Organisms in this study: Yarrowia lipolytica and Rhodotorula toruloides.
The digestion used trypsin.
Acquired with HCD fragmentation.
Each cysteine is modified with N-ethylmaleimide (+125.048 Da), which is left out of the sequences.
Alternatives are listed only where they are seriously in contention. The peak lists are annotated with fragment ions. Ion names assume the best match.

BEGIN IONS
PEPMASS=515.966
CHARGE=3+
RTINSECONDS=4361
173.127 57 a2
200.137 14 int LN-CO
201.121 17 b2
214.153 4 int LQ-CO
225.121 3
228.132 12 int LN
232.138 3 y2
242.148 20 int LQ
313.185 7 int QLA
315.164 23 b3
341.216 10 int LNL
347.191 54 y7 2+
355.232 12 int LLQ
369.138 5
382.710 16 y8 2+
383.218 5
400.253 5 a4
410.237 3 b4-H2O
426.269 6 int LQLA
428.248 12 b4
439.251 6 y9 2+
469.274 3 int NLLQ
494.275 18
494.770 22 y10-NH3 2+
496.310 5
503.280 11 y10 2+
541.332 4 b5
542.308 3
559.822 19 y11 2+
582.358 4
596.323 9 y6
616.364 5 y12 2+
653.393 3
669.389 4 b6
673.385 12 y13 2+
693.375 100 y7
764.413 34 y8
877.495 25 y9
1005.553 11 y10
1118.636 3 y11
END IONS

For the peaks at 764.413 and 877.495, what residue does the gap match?
The spacing of 113.082 matches leucine or isoleucine (L/I), whose residue mass is 113.084.

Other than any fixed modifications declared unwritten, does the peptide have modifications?
No reportable modification.

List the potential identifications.
SLNLLQLAPGGHLGR [firm]

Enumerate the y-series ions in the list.
y2, y6, y7, y8, y9, y10, y11, y12 and y13.

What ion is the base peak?
The signal at m/z 693.375 is annotated y7: the last 7 residues (PGGHLGR), charge 1+.

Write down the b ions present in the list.
b2, b3, b4, b5 and b6.